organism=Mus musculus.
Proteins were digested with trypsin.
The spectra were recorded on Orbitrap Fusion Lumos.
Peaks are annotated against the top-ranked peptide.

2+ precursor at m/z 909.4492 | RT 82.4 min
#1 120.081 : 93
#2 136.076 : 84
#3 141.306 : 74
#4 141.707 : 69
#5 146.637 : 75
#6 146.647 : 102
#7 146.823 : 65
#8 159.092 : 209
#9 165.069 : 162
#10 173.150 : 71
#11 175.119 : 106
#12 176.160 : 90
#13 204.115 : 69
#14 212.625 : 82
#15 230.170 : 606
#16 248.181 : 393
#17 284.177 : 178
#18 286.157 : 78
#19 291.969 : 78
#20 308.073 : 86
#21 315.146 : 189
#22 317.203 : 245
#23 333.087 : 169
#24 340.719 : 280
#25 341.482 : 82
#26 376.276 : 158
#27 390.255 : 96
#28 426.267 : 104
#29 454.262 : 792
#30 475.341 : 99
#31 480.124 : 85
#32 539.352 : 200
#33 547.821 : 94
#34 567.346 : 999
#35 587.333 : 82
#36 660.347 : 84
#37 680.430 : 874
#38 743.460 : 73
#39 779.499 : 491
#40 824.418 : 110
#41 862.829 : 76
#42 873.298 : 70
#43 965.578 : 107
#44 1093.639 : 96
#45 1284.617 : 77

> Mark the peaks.
159.092 (immonium W); 230.170 (cleaved tag); 286.157 (internal VW); 308.073 (internal M[+15.9949]C[+57.0215]); 315.146 (internal WQ); 317.203 (b1); 426.267 (a2); 454.262 (b2); 539.352 (a3); 567.346 (b3); 680.430 (b4); 779.499 (b5); 965.578 (b6); 1093.639 (b7)

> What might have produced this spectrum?
[+229.1629]-SHLIVWQVM[+15.9949]C[+57.0215]GNE - 99%